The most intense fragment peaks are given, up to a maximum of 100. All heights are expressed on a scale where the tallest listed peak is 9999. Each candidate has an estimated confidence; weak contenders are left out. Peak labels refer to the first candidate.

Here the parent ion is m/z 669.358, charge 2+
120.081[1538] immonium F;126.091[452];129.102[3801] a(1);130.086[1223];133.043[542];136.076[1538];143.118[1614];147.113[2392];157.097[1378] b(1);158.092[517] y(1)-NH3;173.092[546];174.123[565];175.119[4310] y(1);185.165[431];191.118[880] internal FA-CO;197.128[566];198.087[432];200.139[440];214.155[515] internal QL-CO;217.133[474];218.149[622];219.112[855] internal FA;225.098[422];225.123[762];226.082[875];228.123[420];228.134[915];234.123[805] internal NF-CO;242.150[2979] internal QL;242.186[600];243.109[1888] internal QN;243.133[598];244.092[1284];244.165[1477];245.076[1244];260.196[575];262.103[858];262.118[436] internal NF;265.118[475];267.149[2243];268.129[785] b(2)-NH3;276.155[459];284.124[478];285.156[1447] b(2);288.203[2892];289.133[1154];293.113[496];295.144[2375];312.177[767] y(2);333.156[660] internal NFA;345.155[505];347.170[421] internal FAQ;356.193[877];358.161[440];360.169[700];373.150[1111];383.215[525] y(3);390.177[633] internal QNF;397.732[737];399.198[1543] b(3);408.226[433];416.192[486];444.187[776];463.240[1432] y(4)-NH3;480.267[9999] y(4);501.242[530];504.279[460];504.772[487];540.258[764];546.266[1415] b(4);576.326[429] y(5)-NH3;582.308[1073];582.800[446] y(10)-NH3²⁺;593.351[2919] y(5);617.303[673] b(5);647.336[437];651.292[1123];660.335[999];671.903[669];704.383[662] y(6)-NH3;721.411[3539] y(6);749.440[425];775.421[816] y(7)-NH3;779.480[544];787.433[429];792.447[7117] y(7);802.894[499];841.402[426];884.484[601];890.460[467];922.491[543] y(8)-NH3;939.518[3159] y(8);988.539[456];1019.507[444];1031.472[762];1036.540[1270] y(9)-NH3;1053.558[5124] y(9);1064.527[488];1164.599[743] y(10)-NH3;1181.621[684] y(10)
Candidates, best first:
1. [Carbamyl]-LQNFAQLPAHR (99%)
Mods: carbamylation on the N-terminus
Elemental formula: C59H92N20O16
Theoretical neutral mass: 1336.7000 Da
Bonds covered: 10 of 10
Species: Homo sapiens

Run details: The sample material stems from Homo sapiens. enzyme=trypsin. Dissociation method: HCD.